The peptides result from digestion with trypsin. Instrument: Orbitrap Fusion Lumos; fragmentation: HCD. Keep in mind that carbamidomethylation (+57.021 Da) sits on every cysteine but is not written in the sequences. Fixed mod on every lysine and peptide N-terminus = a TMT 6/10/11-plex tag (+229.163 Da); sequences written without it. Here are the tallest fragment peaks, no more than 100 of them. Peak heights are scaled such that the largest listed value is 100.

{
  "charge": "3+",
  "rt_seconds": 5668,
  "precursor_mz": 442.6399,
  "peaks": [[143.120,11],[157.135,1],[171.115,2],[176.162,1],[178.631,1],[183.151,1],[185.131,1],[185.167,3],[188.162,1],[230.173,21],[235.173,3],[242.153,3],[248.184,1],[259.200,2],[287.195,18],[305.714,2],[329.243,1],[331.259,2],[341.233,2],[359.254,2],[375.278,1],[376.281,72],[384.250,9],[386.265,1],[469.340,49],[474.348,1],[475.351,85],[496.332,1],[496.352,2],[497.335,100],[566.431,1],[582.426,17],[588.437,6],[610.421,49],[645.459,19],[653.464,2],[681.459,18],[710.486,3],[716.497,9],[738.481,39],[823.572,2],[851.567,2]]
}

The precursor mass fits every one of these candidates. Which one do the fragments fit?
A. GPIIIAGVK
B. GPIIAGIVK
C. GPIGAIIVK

B, which is GPIIAGIVK. Matched b and y ions per candidate: 8 for A, 12 for B and 8 for C.

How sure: 99%
Peak identities:
mz,ion
143.120,GI-CO internal
157.135,IA-CO internal
171.115,GI internal
185.131,IA internal
230.173,tag ion
242.153,IAG internal
259.200,a1
287.195,b1
359.254,y1-NH3
376.281,y1
384.250,b2
469.340,a3
475.351,y2
497.335,b3
582.426,a4
588.437,y3
610.421,b4
645.459,y4
653.464,a5
681.459,b5
710.486,a6
716.497,y5
738.481,b6
823.572,a7
851.567,b7